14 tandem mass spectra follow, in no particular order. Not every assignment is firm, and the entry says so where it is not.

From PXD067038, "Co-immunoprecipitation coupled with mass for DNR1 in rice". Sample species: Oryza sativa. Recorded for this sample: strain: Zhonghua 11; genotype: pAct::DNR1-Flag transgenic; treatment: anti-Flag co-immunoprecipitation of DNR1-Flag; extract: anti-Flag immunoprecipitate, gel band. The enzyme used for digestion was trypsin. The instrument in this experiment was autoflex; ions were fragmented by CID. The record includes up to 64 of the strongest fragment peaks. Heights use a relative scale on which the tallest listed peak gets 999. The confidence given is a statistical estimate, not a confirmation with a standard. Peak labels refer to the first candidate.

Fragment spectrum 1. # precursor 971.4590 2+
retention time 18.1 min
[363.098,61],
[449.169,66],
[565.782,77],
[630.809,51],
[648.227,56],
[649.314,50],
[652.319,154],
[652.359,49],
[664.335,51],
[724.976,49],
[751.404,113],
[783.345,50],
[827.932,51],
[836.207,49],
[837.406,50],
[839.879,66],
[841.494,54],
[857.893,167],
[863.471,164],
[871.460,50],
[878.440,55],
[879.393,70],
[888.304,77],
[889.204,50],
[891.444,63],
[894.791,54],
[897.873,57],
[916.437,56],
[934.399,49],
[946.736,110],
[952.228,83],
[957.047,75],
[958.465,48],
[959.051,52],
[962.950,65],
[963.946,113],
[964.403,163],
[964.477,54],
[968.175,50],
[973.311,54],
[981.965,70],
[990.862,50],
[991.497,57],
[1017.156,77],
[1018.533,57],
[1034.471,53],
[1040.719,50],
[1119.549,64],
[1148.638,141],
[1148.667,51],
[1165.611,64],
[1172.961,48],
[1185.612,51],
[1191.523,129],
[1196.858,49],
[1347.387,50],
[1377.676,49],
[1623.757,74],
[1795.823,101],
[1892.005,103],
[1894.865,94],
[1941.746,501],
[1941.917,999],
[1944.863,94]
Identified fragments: b4 (449.169) | y6 (751.404) | p-NH3(2+) (962.950) | b9 (964.403) | y10 (1148.638) | b11 (1191.523) | b16 (1795.823) | p (1941.917)
Best hit: DFGEESEGLNIVQDYVK - good, 90%

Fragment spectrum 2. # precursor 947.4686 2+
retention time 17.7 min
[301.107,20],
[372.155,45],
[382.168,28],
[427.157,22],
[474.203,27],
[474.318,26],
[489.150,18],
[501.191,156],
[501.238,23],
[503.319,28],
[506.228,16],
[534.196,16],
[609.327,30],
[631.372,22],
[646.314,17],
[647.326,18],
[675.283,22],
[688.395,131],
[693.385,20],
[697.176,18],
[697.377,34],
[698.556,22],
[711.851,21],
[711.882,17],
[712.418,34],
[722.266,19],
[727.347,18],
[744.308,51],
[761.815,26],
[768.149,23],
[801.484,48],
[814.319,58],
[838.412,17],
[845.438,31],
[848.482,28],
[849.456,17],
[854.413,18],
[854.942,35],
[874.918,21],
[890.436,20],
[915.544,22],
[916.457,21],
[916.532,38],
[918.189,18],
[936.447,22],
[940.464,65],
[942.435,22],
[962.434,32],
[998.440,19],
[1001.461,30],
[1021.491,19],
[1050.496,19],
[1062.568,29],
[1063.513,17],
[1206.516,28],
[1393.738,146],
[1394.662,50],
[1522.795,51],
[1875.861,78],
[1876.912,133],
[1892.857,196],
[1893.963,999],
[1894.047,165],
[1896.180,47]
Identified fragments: b4 (372.155) | b5 (501.191) | y5 (503.319) | y6 (631.372) | y7 (688.395) | y13(2+) (697.377) | y8 (801.484) | y16-H2O(2+) (845.438) | y13 (1393.738) | y14 (1522.795)
Best hit: DAGQEPFSFNIGQGSVIK - good, 90%

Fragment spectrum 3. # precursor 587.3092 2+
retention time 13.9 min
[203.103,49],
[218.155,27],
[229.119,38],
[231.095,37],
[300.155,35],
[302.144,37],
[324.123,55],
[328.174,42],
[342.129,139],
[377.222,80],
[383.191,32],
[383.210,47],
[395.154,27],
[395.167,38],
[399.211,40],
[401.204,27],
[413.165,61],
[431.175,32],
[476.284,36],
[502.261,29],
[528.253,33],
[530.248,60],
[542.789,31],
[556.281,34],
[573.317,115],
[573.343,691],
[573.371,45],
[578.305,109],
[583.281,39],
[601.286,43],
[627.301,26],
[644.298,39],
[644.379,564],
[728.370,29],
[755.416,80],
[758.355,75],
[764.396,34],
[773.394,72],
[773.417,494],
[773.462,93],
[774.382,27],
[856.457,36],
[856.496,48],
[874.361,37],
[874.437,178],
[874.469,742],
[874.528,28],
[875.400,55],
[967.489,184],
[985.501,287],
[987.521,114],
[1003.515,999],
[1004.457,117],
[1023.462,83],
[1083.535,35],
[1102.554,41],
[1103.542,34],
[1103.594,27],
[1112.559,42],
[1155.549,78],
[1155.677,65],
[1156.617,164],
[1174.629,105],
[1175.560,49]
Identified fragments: int VE (229.119) | b3 (300.155) | y3 (377.222) | b4-H2O (383.191) | b4 (401.204) | int ETEA (431.175) | y4 (476.284) | y9(2+) (502.261) | b5 (530.248) | y10-H2O(2+) (542.789) | y5 (573.343) | p-H2O(2+) (578.305) | b6-H2O (583.281) | b6 (601.286) | y6 (644.379) | y7-H2O (755.416) | y7 (773.417) | y8-H2O (856.457) | y8 (874.469) | y9-H2O (985.501) | y9 (1003.515)
Best hit: AVETEAPVMVK - firm, 99%

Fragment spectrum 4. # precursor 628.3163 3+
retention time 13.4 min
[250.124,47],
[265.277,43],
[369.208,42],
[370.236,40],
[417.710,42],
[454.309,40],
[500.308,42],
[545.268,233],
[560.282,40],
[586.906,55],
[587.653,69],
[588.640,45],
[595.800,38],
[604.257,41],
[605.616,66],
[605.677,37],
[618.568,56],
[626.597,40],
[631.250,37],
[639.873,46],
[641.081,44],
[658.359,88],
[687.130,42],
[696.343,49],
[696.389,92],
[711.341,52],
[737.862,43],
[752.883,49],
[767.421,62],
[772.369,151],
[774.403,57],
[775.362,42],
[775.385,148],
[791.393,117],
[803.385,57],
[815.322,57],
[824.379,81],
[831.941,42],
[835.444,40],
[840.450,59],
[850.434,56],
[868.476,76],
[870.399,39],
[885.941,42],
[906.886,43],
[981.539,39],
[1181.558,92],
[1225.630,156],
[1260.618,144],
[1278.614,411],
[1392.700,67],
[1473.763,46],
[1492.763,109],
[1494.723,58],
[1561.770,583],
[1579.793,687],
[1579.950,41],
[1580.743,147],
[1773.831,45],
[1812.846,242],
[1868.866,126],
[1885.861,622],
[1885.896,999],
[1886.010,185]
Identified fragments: y5 (545.268) | y6 (658.359) | b6 (696.389) | b7 (767.421) | b8 (868.476) | b9 (981.539) | b11 (1225.630) | b15-H2O (1561.770) | b15 (1579.793)
Best hit: LTNRPNATIEDIGSPER - good, 90%

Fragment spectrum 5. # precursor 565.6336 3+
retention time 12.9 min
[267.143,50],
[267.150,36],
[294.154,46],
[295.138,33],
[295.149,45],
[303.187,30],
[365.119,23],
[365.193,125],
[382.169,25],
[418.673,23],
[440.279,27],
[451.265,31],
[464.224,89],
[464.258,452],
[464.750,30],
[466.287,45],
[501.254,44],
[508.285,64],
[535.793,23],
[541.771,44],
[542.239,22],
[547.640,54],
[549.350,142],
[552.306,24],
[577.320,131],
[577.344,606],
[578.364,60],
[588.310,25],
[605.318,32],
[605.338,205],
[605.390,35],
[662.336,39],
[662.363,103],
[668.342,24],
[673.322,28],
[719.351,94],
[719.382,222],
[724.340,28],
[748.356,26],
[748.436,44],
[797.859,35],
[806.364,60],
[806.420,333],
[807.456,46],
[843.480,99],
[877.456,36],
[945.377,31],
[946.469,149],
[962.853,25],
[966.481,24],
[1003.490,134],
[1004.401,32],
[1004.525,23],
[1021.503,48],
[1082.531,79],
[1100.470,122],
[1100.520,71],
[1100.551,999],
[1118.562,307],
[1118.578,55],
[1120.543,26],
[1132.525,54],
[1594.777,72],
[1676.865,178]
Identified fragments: b3 (294.154) | b4 (365.193) | y3 (451.265) | b5 (464.258) | y4 (508.285) | a6 (549.350) | b6 (577.344) | y5-NH3 (588.310) | y5 (605.338) | y6 (662.363) | y7 (719.382) | y8 (806.420) | y9 (877.456) | y10-H2O (946.469) | y11-H2O (1003.490) | y11 (1021.503) | y12-H2O (1100.551) | y12 (1118.562)
Best hit: HGVAVIPGSASGGPGYIR - firm, 99%

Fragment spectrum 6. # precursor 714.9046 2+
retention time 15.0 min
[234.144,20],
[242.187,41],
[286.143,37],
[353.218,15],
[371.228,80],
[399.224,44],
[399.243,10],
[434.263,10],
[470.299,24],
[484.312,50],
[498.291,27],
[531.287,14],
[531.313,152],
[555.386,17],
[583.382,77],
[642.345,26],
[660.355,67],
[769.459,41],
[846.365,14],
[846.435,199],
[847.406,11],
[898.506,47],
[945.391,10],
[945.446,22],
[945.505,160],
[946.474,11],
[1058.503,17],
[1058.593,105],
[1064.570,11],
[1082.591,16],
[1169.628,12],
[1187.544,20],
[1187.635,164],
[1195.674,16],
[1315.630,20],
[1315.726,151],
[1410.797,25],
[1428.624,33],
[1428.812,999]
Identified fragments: y2 (234.144) | b2 (242.187) | b3-H2O (353.218) | b3 (371.228) | y4 (434.263) | int KEIV (470.299) | b4 (484.312) | b8(2+) (498.291) | y5 (531.313) | a5 (555.386) | b5 (583.382) | y6-H2O (642.345) | y6 (660.355) | b6 (769.459) | y7 (846.435) | b7 (898.506) | y8 (945.505) | y9 (1058.593) | b9-H2O (1064.570) | b9 (1082.591) | y10-H2O (1169.628) | y10 (1187.635) | b10 (1195.674) | y11 (1315.726) | p (1428.812)
Best hit: IKEIVWEPSISK - firm, 99%

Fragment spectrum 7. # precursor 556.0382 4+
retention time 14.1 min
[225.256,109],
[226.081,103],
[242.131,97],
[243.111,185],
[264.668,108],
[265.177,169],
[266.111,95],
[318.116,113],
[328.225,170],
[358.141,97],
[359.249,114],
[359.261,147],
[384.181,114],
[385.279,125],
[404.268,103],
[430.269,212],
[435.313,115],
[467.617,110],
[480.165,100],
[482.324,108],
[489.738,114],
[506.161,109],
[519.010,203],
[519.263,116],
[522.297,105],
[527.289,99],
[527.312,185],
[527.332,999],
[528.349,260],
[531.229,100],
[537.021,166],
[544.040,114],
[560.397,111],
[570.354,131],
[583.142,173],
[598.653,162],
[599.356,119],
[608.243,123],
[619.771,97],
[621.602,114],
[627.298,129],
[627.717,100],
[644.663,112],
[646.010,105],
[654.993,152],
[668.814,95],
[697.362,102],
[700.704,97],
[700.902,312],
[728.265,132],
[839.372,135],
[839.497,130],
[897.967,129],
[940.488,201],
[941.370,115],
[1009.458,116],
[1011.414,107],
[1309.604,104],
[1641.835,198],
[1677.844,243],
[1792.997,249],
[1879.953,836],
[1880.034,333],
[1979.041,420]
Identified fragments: b2-NH3 (226.081) | b2 (243.111) | y4 (430.269) | y5 (527.332) | y12(2+) (700.902) | y16(2+) (940.488) | y16 (1879.953) | y17 (1979.041)
Best hit: NQVSDNYYRPDLTKPALAR - good, 90%

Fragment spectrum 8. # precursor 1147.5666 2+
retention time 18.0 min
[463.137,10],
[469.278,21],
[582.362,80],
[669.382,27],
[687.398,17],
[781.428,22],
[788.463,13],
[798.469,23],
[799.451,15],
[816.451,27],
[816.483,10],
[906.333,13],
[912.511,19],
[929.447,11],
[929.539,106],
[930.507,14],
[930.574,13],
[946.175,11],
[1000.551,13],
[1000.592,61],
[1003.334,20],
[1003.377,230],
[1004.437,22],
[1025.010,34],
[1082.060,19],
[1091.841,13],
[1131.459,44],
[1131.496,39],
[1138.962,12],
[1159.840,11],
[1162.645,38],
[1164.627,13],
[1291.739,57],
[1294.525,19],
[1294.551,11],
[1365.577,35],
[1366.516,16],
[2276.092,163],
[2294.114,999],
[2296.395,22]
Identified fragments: b4 (469.278) | b5 (582.362) | b6 (669.382) | a7 (788.463) | b7-NH3 (799.451) | b7 (816.451) | y9 (906.333) | b8-NH3 (912.511) | b8 (929.539) | b9 (1000.592) | y10 (1003.377) | y19-H2O(2+) (1025.010) | y11 (1131.459) | b11 (1291.739) | y12 (1294.525) | y13 (1365.577) | p (2294.114)
Best hit: QVQLISFIAYKPPGC(cam)EESGGN - good, 90%

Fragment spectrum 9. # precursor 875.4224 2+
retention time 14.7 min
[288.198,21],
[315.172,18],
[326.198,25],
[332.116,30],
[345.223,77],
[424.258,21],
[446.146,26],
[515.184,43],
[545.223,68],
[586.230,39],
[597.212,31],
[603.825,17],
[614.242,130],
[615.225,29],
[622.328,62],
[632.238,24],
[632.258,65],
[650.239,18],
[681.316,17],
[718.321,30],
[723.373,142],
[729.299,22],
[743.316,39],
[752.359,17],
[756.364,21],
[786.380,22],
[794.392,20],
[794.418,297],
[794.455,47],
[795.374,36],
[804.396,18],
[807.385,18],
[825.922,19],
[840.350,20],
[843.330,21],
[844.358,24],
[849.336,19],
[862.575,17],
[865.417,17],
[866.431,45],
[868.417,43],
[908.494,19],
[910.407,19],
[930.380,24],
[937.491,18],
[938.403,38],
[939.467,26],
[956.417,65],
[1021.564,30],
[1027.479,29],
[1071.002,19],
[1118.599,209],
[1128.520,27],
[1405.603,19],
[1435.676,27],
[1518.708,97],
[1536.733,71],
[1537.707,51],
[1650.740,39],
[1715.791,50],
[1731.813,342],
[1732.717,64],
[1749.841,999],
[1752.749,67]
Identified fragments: y2 (288.198) | b3 (315.172) | y3 (345.223) | b5 (545.223) | b6-H2O (614.242) | b6-NH3 (615.225) | y5 (622.328) | b6 (632.258) | y6 (723.373) | b7 (729.299) | y7 (794.418) | p-H2O(2+) (866.431) | b9-H2O (938.403) | b9 (956.417) | b10 (1027.479) | y10 (1118.599) | b11 (1128.520) | b13 (1405.603) | y13 (1435.676) | y14-H2O (1518.708) | y14 (1536.733) | y15 (1650.740) | p (1749.841)
Best hit: VNTDDSPNIATNYGIR - firm, 99%

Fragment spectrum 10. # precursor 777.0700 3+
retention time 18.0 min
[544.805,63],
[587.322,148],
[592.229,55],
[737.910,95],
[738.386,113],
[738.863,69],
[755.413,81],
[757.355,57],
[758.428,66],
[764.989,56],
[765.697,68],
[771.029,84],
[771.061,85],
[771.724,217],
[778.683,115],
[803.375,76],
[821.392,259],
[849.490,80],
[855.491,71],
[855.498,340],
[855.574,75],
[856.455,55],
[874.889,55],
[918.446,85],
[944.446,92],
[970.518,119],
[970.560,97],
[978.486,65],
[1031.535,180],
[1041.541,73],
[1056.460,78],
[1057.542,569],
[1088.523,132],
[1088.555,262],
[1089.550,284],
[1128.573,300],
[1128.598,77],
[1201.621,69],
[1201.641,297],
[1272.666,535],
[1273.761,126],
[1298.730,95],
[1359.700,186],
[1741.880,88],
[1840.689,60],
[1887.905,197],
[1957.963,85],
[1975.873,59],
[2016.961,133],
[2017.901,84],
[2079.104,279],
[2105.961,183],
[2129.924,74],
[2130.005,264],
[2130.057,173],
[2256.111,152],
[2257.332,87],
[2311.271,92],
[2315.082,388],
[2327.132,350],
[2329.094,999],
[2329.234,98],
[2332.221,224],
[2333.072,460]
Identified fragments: y7 (758.428) | p-H2O(3+) (771.061) | b8-H2O (803.375) | b8 (821.392) | y8 (855.491) | b9 (918.446) | y9 (970.518) | b10 (1031.535) | y10 (1057.542) | b11 (1088.555) | b11 M+1 (1089.550) | y11 (1128.598) | b12 (1201.641) | b13 (1272.666) | b14 (1359.700) | y21 (2079.104)
Best hit: LHPGGPFDPLGLASDPDQAALLK - good, 90%

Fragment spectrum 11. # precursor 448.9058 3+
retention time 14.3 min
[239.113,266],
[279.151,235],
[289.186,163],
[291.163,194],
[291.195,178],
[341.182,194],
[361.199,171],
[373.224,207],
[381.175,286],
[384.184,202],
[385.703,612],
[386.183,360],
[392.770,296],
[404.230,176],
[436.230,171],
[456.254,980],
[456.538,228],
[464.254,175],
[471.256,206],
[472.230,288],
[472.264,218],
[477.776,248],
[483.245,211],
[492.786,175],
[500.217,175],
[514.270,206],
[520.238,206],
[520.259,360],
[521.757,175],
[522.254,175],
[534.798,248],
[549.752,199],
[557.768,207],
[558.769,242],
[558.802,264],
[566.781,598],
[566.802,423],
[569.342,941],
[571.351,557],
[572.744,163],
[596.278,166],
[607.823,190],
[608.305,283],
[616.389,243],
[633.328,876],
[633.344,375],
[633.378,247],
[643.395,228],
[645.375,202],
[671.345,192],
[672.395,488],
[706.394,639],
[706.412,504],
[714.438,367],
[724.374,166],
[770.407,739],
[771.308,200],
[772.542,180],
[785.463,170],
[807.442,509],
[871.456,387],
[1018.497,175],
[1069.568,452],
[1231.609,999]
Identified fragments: y3 (373.224) | y6(2+) (385.703) | int FTH (386.183) | b7-H2O(2+) (404.230) | y7(2+) (436.230) | b4-H2O (456.254) | y4 (520.259) | y9-H2O(2+) (557.768) | y9(2+) (566.781) | y5-CH4SO (569.342) | y5 (633.344) | y6 (770.407) | b7-H2O (807.442) | y7 (871.456) | y8 (1018.497) | b9 (1069.568) | y10 (1231.609)
Best hit: LVNFTHIM(ox)PTR - tentative, 50%; LVNFTHLM(ox)PTR - tentative, 50%
The sequence fits with Ile and with Leu.

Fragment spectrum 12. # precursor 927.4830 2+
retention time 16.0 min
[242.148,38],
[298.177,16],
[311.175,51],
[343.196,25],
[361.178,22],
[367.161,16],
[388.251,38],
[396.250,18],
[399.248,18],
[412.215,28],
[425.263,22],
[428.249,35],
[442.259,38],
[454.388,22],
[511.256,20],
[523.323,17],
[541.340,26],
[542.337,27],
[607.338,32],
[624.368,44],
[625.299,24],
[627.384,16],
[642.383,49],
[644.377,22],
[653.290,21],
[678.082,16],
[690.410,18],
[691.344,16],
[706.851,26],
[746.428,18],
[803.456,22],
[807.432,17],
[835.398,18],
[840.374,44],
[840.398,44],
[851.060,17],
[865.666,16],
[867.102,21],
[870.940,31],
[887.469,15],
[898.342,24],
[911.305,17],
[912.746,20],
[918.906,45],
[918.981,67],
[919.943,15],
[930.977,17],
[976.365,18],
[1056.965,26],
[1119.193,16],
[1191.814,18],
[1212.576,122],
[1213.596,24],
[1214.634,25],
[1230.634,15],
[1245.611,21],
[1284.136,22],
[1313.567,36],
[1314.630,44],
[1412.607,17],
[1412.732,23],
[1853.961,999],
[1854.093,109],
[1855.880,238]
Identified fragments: b2 (242.148) | b3-H2O (311.175) | b4 (442.259) | b5-H2O (523.323) | b5 (541.340) | b6-H2O (624.368) | y5 (625.299) | b6 (642.383) | y12(2+) (706.851) | y15(2+) (870.940) | p-NH3(2+) (918.981) | y10 (1212.576) | y12 (1412.732) | p (1853.961)
Best hit: LQSIVTPLTEFDHPEK - good, 90%

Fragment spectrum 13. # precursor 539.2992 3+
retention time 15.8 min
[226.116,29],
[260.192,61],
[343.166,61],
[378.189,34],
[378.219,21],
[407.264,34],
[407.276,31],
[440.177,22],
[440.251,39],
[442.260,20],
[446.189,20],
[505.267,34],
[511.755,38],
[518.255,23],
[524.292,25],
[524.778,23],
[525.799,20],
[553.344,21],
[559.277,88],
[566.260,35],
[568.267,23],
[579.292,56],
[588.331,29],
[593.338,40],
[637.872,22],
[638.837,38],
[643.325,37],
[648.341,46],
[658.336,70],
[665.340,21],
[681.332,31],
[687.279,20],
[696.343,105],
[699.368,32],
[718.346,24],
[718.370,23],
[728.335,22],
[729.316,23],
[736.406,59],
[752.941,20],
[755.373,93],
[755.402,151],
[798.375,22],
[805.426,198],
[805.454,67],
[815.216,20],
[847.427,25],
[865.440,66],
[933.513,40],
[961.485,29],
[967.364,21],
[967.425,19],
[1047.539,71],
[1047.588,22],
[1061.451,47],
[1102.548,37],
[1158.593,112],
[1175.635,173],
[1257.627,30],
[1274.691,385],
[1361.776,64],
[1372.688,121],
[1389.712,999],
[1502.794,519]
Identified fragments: y3 (407.264) | y8(2+) (524.292) | y4 (593.338) | y6 (805.426) | y7 (933.513) | y9-NH3 (1158.593) | y9 (1175.635) | y10 (1274.691) | y11-NH3 (1372.688) | y11 (1389.712) | y12 (1502.794)
Best hit: LIDVQNKPDWFLK - firm, 99%

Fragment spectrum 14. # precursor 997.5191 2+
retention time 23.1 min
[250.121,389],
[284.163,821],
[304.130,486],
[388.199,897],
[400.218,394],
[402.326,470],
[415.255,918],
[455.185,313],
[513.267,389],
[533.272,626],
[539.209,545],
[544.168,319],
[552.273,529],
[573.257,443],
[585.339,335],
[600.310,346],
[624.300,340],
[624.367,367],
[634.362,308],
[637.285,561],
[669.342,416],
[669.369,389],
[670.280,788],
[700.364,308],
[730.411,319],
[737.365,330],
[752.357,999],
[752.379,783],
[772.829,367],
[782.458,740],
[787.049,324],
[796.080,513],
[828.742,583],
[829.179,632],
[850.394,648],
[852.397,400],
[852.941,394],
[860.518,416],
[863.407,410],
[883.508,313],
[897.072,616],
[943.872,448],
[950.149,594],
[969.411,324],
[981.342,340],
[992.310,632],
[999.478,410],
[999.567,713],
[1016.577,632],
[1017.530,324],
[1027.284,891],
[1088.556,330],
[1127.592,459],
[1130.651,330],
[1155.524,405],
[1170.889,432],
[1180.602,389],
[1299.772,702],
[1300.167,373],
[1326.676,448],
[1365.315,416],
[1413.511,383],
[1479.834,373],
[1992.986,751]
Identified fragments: b3 (284.163) | b6 (513.267) | b7-H2O (552.273) | b8 (669.369) | y6 (752.357)
Best hit: (ac)-AAVAGTGVFAEILEGEVYR - tentative, 60%